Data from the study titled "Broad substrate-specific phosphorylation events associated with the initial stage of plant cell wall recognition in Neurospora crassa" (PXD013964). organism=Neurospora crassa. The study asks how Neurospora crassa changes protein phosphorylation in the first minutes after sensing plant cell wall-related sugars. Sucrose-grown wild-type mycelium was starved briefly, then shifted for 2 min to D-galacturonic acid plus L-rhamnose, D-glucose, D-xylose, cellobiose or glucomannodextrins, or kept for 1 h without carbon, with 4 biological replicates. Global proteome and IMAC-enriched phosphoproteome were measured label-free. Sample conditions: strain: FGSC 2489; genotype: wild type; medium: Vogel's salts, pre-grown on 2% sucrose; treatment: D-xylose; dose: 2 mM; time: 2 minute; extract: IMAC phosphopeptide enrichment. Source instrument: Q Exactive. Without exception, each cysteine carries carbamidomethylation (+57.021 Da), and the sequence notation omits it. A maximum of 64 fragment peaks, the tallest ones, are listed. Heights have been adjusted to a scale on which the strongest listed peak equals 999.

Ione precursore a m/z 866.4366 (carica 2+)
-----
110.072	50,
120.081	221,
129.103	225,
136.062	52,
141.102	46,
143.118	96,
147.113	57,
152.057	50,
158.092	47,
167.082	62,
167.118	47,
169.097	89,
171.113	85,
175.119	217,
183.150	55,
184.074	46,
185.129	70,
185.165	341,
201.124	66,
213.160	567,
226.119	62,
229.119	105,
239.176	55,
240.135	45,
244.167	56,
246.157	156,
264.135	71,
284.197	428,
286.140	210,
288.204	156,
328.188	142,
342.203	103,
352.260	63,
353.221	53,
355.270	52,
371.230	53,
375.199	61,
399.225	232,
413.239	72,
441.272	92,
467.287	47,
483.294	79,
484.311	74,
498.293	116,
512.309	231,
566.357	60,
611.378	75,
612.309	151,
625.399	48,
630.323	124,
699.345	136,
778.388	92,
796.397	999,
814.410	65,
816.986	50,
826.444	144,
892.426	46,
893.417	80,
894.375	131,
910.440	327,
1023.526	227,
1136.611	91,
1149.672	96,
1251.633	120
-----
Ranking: {"VLAVDLLNPS(+79.97)PASEAR": "90%", "VLAVDLLNPSPAS(+79.97)EAR": "10%"}
The site of the modification is ambiguous.
Backbone bonds with an ion: 9 of 15 | Neutral mass: 1730.859 Da | Order taken from the database: V1-L2, V4-D5, L7-N8, P9-S10, P11-S13
Peak identities for the first candidate:
ion	m/z
int(PA-CO)	141.102
int(AV-CO)	143.118
y1-NH3	158.092
int(PA)	169.097
int(AV)	171.113
y1	175.119
int(LA)	185.129
a2	185.165
int(DL-CO)	201.124
b2	213.160
int(DL)	229.119
y2	246.157
b3	284.197
int(AVD)	286.140
int(VDL)	328.188
int(DLL)	342.203
y3	375.199
int(LAVD)	399.225
int(VDLL)	441.272
b5	498.293
b6	611.378
y6-H2O	612.309
y6	630.323
y7-H3PO4	699.345
y8-H3PO4	796.397
y8	894.375
y9-H3PO4	910.440
y10-H3PO4	1023.526
y11-H3PO4	1136.611
y12-H3PO4	1251.633